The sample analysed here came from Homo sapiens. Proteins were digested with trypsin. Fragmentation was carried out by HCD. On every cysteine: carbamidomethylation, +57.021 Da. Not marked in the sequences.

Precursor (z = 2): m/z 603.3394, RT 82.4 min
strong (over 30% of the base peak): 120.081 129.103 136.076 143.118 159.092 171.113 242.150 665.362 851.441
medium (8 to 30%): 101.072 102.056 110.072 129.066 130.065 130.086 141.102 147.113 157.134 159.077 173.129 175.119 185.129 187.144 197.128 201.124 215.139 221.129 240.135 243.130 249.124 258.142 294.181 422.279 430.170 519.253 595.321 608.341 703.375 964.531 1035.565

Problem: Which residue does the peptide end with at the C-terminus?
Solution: Lysine, i.e. K.

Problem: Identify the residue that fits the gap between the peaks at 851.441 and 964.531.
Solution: That is a gap of 113.090, so it matches leucine or isoleucine (L/I) (residue mass 113.084).

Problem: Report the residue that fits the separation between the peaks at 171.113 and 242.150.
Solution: The peaks are 71.037 apart, matching alanine (A) with residue mass 71.037.

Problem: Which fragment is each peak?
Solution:
102.06 immonium E
120.08 immonium F
129.10 y1-H2O
130.09 y1-NH3
143.12 a2
147.11 y1
157.13 int. IA-CO
159.09 immonium W
171.11 b2
185.13 int. IA
242.15 b3
294.18 y2
422.28 y3
430.17 int. WGGE
608.34 y5
665.36 y6
851.44 y7
964.53 y8
1035.57 y9

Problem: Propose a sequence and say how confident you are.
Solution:
* GIALWGGEKFK, 99%

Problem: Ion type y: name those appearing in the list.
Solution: y1, y2, y3, y5, y6, y7, y8 and y9.

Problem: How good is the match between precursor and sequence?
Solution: Expected m/z 603.3375; deviation +3.2 ppm.

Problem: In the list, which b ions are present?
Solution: b2 and b3.

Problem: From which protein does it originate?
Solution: Eukaryotic translation initiation factor 3 subunit B (EIF3B, P55884), residues 356 to 366.